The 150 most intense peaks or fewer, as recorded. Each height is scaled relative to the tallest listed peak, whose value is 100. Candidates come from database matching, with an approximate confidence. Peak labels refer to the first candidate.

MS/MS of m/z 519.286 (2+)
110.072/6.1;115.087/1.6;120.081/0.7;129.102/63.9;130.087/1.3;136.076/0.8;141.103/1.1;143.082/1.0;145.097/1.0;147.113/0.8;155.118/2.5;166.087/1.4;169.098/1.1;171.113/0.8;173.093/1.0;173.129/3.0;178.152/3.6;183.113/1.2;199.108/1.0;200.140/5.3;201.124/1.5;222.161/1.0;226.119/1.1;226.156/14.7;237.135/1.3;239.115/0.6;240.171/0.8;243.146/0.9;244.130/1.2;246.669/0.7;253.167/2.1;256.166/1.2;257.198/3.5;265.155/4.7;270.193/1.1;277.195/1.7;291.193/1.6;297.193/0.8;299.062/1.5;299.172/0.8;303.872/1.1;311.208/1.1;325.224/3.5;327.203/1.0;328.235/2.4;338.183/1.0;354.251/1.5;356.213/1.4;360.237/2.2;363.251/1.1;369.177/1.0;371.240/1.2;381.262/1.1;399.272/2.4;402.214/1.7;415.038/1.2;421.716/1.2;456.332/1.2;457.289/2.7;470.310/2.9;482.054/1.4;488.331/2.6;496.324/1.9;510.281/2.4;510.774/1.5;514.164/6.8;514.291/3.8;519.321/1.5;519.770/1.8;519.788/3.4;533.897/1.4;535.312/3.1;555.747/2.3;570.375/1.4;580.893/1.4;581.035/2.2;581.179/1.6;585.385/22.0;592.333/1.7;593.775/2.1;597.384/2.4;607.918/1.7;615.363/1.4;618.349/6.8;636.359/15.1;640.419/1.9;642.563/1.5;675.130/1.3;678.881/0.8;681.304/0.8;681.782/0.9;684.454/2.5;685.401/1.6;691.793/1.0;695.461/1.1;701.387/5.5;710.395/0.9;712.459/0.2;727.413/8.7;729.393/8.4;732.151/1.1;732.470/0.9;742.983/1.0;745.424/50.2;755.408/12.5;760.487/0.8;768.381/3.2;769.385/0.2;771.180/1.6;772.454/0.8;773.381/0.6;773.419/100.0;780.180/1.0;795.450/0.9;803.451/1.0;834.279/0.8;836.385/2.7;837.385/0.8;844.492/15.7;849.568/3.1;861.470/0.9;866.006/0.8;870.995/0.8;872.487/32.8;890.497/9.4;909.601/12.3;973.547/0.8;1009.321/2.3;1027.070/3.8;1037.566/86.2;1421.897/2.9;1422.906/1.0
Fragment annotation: 166.09 is y1 +F, 265.16 is y2 +V, 402.21 is y3 +H, 768.38 is y7, 270.19 is b2 +IR, 535.31 is b5 +HGA, 636.36 is b6 +T, 773.42 is b7 +H, 872.49 is b8 +V, 253.17 is b2-NH3, 618.35 is b6-H2O, 755.41 is b7-H2O, 745.42 is a7, 844.49 is a8, 510.28 is prec-H2O^2, 510.77 is prec-NH3^2, 1037.57 is prec, 338.18 is internal THV, 110.07 is imm. H, 120.08 is imm. F, 769.39 is y7 M+1
Candidate: IRHGATHVF (secure, 99%)
Mods: none; Elemental formula: C47H72N16O11; Bonds covered: 5 of 8; Order not shown by the fragments: I1-R2, H3-A5

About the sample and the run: The biological source of the sample is Homo sapiens. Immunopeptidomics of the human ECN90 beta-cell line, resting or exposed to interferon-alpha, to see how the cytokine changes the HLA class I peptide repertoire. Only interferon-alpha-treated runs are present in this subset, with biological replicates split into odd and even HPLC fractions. The sample: strain: ECN90 beta-cell line; material: pancreatic beta cells; treatment: interferon-alpha; fraction: odd HPLC fractions pool. No protease was used to prepare these peptides. The data come from Q Exactive HF.